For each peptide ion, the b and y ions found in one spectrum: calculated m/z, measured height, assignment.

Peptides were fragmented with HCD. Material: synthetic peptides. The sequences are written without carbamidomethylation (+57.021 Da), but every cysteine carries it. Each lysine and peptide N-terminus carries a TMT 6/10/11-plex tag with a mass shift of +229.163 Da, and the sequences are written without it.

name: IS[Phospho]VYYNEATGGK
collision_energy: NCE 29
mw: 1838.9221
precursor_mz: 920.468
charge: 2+
productMz: [343.2543, 376.2757, 433.2972, 490.3187, 510.2526, 591.3663, 609.3210, 662.4034, 772.3844, 791.4460, 905.4890, 935.4477, 1068.5522, 1231.6156, 1330.6841]
rel_int: [58, 100, 18, 39, 14, 30, 7, 29, 18, 19, 33, 9, 35, 37, 25]
assignment: ["b1+", "y1+", "y2+", "y3+", "b2+", "y4+", "b3+", "y5+", "b4+", "y6+", "y7+", "b5+", "y8+", "y9+", "y10+"]

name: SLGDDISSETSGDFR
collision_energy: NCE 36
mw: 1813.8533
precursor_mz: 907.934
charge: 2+
productMz: [175.1190, 317.2022, 322.1874, 430.2863, 487.3078, 602.3347, 682.3155, 717.3616, 830.4457, 917.4777, 985.4221, 1004.5098, 1098.5062, 1133.5524, 1213.5331, 1385.5815, 1493.6804, 1498.6656, 1640.7489]
rel_int: [15, 19, 100, 10, 3, 23, 8, 37, 11, 9, 4, 4, 21, 7, 18, 10, 23, 6, 3]
assignment: ["y1+", "b1+", "y2+", "b2+", "b3+", "b4+", "y6+", "b5+", "b6+", "b7+", "y9+", "b8+", "y10+", "b9+", "y11+", "y13+", "b13+", "y14+", "b14+"]

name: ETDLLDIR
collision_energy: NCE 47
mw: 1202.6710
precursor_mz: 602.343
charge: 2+
productMz: [175.1190, 288.2030, 359.2128, 403.2299, 460.2605, 575.2874, 629.3981, 688.3715, 801.4556, 845.4727, 916.4825]
rel_int: [48, 100, 11, 1, 4, 69, 8, 19, 4, 1, 11]
assignment: ["y1+", "y2+", "b1+", "y3+", "b2+", "b3+", "y5+", "b4+", "b5+", "y7+", "b6+"]

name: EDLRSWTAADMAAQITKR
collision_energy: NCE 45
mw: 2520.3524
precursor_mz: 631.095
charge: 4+
productMz: [175.1190, 266.6920, 359.2128, 372.2161, 373.7579, 415.7321, 473.3058, 474.2397, 508.8243, 574.3446, 587.3238, 594.8141, 630.3327, 631.8580, 633.4245, 667.3766, 683.3806, 687.8462, 702.8951, 746.5086, 753.3665, 788.8850, 824.4036, 830.4570, 846.4587, 874.5671, 945.6043, 1016.6414]
rel_int: [65, 5, 24, 14, 4, 4, 4, 100, 6, 19, 13, 9, 8, 9, 6, 7, 9, 90, 6, 4, 14, 11, 3, 3, 3, 4, 4, 4]
assignment: ["y1+", "y2++", "b1+", "b4++", "y4++", "b5++", "y6++", "b2+", "y7++", "y8++", "b3+", "b8++", "b9++", "y9++", "y3+", "y10++", "y16+++", "b10++", "y11++", "y4+", "b11++", "b12++", "b13++", "b5+", "y13++", "y5+", "y6+", "y7+"]

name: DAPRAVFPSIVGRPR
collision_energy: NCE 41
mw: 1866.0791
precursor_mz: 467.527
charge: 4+
productMz: [175.1190, 214.6400, 243.1508, 272.1717, 292.6850, 294.5154, 335.1977, 345.1971, 349.2270, 370.7163, 392.7430, 416.2343, 420.2505, 441.2694, 484.6246, 485.2943, 493.7847, 508.3037, 514.8036, 532.6455, 564.3378, 564.9964, 584.3627, 585.8271, 599.8564, 642.3691, 669.3881, 691.9033, 697.4468, 726.4333, 784.4788, 798.4646, 839.4937, 881.5316, 986.5621, 1028.6000, 1170.6469]
rel_int: [23, 2, 4, 31, 12, 4, 21, 56, 9, 11, 8, 51, 46, 60, 3, 31, 100, 33, 26, 3, 8, 4, 32, 67, 13, 19, 5, 2, 7, 3, 12, 4, 4, 10, 3, 2, 4]
assignment: ["y1+", "y3++", "y4++", "y2+", "y5++", "y8+++", "b4++", "b1+", "y6++", "b5++", "y7++", "b2+", "b6++", "y8++", "y13+++", "y4+", "b7++", "y14+++", "y9++", "b13+++", "y10++", "b14+++", "y5+", "b9++", "y11++", "b10++", "b4+", "b11++", "y6+", "y13++", "y7+", "b13++", "b6+", "y8+", "b7+", "y9+", "b9+"]

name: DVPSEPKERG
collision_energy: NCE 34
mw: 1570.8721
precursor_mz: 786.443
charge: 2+
productMz: [232.1404, 345.1971, 408.2505, 444.2656, 564.8141, 614.3484, 628.3503, 748.9273, 757.3929, 815.4937, 1128.6211, 1227.6895]
rel_int: [7, 89, 6, 55, 20, 100, 7, 17, 23, 40, 63, 29]
assignment: ["y2+", "b1+", "y5++", "b2+", "y8++", "y9++", "b4+", "b9++", "b5+", "y5+", "y8+", "y9+"]

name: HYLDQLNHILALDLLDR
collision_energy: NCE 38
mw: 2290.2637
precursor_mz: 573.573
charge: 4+
productMz: [175.1190, 184.1182, 265.6499, 290.1459, 322.1919, 367.2291, 379.7054, 403.2299, 417.5542, 443.7346, 500.2767, 516.3140, 530.2924, 557.2982, 625.8276, 631.3409, 643.3765, 682.3696, 738.9117, 744.4250, 758.4034, 774.4302, 815.4622, 886.4620, 888.4857, 928.5462, 999.5461, 1041.6302, 1113.5890, 1178.6892, 1292.7321]
rel_int: [74, 7, 11, 18, 7, 100, 32, 41, 8, 57, 15, 71, 53, 23, 54, 54, 18, 11, 9, 23, 43, 3, 46, 29, 5, 74, 19, 16, 59, 3, 2]
assignment: ["y1+", "b1++", "b2++", "y2+", "b3++", "b1+", "b4++", "y3+", "b8+++", "b5++", "b6++", "y4+", "b2+", "b7++", "b8++", "y5+", "b3+", "b9++", "b10++", "y6+", "b4+", "b11++", "y7+", "b5+", "b13++", "y8+", "b6+", "y9+", "b7+", "y10+", "y11+"]